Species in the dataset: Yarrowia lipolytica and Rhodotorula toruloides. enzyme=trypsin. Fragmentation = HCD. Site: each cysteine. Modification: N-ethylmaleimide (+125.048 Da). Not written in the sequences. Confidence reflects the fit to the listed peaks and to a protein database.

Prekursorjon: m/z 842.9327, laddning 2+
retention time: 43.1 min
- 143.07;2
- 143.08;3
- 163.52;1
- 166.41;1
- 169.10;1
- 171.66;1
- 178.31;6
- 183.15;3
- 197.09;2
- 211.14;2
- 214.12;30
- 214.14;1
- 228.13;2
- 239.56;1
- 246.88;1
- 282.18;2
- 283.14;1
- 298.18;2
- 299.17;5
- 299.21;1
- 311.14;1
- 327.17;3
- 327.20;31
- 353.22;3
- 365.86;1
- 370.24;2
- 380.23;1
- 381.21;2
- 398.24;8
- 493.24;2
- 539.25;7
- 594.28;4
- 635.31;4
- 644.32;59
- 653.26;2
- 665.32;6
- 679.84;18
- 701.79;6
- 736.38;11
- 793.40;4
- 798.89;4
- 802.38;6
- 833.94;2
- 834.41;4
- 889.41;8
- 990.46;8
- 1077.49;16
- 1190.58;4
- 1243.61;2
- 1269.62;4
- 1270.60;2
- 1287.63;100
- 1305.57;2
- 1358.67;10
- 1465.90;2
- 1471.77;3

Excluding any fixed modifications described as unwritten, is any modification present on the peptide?
Negative.

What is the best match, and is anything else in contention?
1. VNLAPISTSHATSSGSR [99%]

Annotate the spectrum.
169.10 -> AP internal, 183.15 -> PI-CO internal, 197.09 -> b2-NH3+, 211.14 -> PI internal, 214.12 -> b2+, 228.13 -> NL internal, 282.18 -> LAP internal, 298.18 -> PIS internal, 299.17 -> NLA internal, 299.21 -> a3+, 327.20 -> b3+, 370.24 -> a4+, 380.23 -> b4-H2O+, 381.21 -> b4-NH3+, 398.24 -> b4+, 493.24 -> y5+, 539.25 -> y11++, 594.28 -> y6+, 635.31 -> y13-H2O++, 644.32 -> y13++, 665.32 -> y7+, 679.84 -> y14++, 736.38 -> y15++, 793.40 -> y16++, 802.38 -> y8+, 834.41 -> precursor-NH3++, 889.41 -> y9+, 990.46 -> y10+, 1077.49 -> y11+, 1190.58 -> y12+, 1269.62 -> y13-H2O+, 1270.60 -> y13-NH3+, 1287.63 -> y13+, 1358.67 -> y14+

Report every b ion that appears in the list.
b2, b3 and b4.

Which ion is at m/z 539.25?
The ion y11++ accounts for m/z 539.25: the last 11 residues (STSHATSSGSR), charge 2+.

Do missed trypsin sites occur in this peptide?
It has none.